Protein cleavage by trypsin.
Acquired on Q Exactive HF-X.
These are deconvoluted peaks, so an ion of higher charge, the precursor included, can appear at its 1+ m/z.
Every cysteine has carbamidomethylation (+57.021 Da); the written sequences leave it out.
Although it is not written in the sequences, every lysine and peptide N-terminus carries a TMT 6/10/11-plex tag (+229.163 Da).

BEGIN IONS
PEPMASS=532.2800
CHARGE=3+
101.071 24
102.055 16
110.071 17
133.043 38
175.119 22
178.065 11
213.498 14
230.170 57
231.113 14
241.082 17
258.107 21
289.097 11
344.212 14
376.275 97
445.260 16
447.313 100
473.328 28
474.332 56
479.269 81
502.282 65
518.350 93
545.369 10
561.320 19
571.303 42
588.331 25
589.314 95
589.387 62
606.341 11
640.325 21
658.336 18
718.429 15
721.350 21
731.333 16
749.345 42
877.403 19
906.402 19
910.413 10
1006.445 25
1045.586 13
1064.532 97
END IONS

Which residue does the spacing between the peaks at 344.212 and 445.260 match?
They sit 101.048 apart, and that matches threonine (T) (residue mass 101.048).

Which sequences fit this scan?
NTGSCQEAAAK (confidence 0.99)

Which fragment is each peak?
y2 447.313
y1 376.275
b4 589.314
y3 518.350
b3 502.282
y4 589.387
cleaved tag 230.170
b4-H2O 571.303
b5 749.345
imm(C(cam)) 133.043
b7 1006.445
imm(Q) 101.071
internal QE 258.107
a5 721.350
b6 877.403
a4 561.320
b2 445.260
b5-H2O 731.333
imm(E) 102.055
y5 718.429
b1 344.212
internal CQ 289.097

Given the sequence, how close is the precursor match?
Compared with the calculated m/z (532.2802), the error amounts to -0.3 ppm.

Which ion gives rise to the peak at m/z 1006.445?
m/z 1006.445 = b7; the first 7 residues (NTGSCQE), charge 1+.